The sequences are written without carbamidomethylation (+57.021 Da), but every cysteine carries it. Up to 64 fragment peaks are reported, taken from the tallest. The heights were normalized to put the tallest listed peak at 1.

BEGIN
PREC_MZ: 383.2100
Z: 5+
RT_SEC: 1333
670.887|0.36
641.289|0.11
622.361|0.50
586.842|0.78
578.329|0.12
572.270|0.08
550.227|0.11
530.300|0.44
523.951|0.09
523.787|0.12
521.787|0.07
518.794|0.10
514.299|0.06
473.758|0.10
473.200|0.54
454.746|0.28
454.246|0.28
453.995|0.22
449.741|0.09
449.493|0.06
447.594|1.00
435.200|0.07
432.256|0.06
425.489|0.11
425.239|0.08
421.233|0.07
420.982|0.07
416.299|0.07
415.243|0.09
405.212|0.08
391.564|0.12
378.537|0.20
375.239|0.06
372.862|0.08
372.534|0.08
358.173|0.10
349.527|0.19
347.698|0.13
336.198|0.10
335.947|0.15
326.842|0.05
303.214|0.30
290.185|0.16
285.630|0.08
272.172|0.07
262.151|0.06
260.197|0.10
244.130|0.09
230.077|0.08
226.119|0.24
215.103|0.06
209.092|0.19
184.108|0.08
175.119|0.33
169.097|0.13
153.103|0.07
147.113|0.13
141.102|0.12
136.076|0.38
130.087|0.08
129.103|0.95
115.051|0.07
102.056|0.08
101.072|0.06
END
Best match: VDKGGDPALIRETQEKR
Probability: 99%
Molecular formula: C80H138N26O28
Precursor error: -2.0 ppm
Cleavages seen: 10 of 16
Species: Homo sapiens
Order not shown by the fragments: V1-D2, G4-D6, R11-Q14
Ions assigned: 101.072 (immonium Q) | 102.056 (immonium E) | 175.119 (y1) | 215.103 (b2) | 230.077 (GGD internal) | 303.214 (y2) | 358.173 (DKGG internal) | 391.564 (y9+++) | 415.243 (y10+++) | 432.256 (y3) | 447.594 (y11+++) | 473.758 (y7++) | 521.787 (y8-NH3++) | 523.951 (y14+++) | 530.300 (y8++) | 572.270 (b6) | 578.329 (y9-NH3++) | 586.842 (y9++) | 622.361 (y10++) | 670.887 (y11++)

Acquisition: The sample was prepared from Homo sapiens. Sample details: strain: K562; material: cytoplasmic fraction; extract: total protein; method: nanoLC-MS/MS Q Exactive Plus, data-dependent. Cleavage enzyme: trypsin. Fragmentation = HCD.